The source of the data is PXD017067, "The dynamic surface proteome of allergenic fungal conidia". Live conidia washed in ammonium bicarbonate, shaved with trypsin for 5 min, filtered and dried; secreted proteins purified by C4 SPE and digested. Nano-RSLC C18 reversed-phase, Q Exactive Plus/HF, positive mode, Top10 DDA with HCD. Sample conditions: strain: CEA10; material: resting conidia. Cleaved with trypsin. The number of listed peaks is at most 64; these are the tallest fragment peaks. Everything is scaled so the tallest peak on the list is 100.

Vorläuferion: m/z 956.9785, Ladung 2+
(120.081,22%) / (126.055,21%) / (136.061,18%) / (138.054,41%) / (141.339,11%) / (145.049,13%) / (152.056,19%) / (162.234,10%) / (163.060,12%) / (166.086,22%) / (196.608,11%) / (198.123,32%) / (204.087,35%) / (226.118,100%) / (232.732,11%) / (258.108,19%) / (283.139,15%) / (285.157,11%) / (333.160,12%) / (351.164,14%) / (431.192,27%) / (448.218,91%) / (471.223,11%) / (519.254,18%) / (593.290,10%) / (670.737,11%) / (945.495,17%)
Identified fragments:
- 120.081: imm(F)
- 166.086: y1
- 258.108: b3
- 283.139: internal-PQG
- 285.157: internal-AVN
- 351.164: y3
- 431.192: y4-17
- 448.218: y4
- 471.223: b5
- 519.254: y5
Call: ADAVNAGVLGNANQVAPQGF
Match probability: 90%
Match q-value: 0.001
From protein: Uncharacterized protein (AFUA_4G09310, Q4WPH8)
Position in protein: 205-224